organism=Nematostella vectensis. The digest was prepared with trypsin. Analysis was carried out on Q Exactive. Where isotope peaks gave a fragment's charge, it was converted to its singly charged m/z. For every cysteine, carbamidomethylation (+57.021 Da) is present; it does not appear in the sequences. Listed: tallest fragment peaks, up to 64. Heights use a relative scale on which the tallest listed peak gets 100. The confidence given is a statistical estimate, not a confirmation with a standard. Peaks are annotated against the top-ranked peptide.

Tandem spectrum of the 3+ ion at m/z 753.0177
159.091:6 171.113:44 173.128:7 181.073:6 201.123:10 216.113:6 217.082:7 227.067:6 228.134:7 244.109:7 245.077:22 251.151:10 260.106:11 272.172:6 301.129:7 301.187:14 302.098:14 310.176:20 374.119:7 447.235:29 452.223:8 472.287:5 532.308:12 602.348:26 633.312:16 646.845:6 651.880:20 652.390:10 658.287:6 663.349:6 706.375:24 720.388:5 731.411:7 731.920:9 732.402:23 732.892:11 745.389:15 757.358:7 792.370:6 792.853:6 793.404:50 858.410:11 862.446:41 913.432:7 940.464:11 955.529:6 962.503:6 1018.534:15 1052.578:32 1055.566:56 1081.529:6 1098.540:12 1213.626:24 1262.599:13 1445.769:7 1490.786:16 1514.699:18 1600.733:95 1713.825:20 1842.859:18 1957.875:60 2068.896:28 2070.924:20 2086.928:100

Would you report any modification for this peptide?
No, nothing to report.

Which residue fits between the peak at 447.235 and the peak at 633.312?
The residue matching the gap of 186.077 is tryptophan (W), residue mass 186.079.

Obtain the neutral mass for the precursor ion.
M = (m/z − 1.00728) × 3 = 2256.031 Da.

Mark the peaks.
| m/z | ion |
|---|---|
| 159.091 | Imm-W |
| 171.113 | b2 |
| 310.176 | y2 |
| 374.119 | internal EDE |
| 447.235 | y3 |
| 633.312 | y4 |
| 757.358 | y11(2+) |
| 1600.733 | y12 |
| 1713.825 | y13 |
| 1842.859 | y14 |
| 1957.875 | y15 |
| 2086.928 | y16 |

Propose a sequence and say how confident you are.
AVEDEISNECHNLLWHYK, 0.99